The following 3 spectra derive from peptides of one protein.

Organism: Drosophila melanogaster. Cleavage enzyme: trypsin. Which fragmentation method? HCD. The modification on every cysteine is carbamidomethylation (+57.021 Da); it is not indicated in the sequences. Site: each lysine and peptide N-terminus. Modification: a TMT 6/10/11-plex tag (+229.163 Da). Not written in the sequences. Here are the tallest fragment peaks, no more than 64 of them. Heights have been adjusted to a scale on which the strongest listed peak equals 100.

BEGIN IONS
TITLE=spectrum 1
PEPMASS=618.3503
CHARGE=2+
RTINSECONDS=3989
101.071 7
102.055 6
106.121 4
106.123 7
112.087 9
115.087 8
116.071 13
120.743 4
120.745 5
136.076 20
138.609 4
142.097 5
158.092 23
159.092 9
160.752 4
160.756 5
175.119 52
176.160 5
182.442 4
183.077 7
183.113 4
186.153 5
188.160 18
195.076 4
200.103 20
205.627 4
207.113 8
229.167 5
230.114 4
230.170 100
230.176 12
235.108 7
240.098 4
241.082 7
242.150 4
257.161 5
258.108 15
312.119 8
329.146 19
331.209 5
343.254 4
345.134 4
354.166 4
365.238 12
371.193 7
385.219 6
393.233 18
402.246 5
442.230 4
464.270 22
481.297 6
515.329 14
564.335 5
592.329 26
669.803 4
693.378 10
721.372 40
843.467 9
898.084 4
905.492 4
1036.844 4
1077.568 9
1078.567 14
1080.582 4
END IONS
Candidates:
  YAQEIAGVR | firm
Fragment annotation:
- 101.071: immonium Q
- 102.055: immonium E
- 112.087: immonium R-NH3
- 136.076: immonium Y
- 158.092: y1-NH3
- 175.119: y1
- 230.170: intact tag
- 242.150: internal IAG
- 257.161: y2-NH3
- 329.146: internal AQE
- 331.209: y3
- 365.238: a1
- 371.193: internal QEI
- 385.219: y4-NH3
- 393.233: b1
- 402.246: y4
- 442.230: internal AQEI
- 464.270: b2
- 515.329: y5
- 564.335: a3
- 592.329: b3
- 693.378: a4
- 721.372: b4
- 843.467: y8
- 905.492: b6

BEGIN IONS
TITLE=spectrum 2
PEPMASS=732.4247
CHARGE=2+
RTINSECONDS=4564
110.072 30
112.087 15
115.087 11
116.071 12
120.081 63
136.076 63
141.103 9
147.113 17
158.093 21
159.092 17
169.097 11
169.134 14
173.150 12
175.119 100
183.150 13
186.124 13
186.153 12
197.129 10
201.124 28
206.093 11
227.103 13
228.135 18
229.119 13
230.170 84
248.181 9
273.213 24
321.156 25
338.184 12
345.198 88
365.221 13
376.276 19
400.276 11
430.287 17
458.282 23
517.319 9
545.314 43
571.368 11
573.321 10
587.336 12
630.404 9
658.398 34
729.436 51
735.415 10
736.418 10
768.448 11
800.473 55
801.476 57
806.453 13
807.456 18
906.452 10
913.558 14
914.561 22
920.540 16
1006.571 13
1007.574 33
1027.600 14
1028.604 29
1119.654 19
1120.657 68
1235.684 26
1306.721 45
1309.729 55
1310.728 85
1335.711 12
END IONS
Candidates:
  DLSIAALNVYR | firm
Fragment annotation:
- 112.087: immonium R-NH3
- 136.076: immonium Y
- 158.093: y1-NH3
- 175.119: y1
- 230.170: intact tag
- 321.156: y2-NH3
- 338.184: y2
- 345.198: b1
- 430.287: a2
- 458.282: b2
- 517.319: a3
- 545.314: b3
- 630.404: a4
- 658.398: b4
- 729.436: b5
- 735.415: y6
- 800.473: b6
- 801.476: b6 M+1
- 806.453: y7
- 913.558: b7
- 1006.571: y9
- 1027.600: b8
- 1119.654: y10

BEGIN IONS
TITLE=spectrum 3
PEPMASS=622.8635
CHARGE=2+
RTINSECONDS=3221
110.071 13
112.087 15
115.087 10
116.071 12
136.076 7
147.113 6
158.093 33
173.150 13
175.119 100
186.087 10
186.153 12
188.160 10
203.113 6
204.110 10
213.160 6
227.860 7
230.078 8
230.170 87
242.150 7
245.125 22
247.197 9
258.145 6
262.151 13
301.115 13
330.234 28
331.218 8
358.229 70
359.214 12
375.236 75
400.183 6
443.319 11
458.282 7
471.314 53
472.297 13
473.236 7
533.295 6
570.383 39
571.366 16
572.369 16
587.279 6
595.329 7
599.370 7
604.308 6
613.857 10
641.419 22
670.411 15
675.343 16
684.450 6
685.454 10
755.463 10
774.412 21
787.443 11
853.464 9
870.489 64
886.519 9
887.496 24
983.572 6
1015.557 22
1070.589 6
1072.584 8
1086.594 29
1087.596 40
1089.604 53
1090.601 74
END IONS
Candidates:
  QIVANDLSR | firm
Fragment annotation:
- 112.087: immonium R-NH3
- 158.093: y1-NH3
- 175.119: y1
- 186.087: internal AN
- 213.160: internal IV
- 230.078: internal ND
- 230.170: intact tag
- 245.125: y2-NH3
- 262.151: y2
- 301.115: internal AND
- 330.234: a1
- 358.229: b1
- 375.236: y3
- 400.183: internal VAND
- 443.319: a2
- 471.314: b2
- 473.236: y4-NH3
- 570.383: b3
- 587.279: y5-NH3
- 604.308: y5
- 613.857: p-H2O++
- 641.419: b4
- 675.343: y6
- 755.463: b5
- 774.412: y7
- 853.464: b6-NH3
- 870.489: b6
- 887.496: y8
- 983.572: b7

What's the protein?
tRNA (guanine(26)-N(2))-dimethyltransferase (Trm1, Q9VK89).

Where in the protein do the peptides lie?
DLSIAALNVYR (44-54), YAQEIAGVR (117-125), QIVANDLSR (126-134).

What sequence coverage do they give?
5% of the protein: 29 of 578 residues.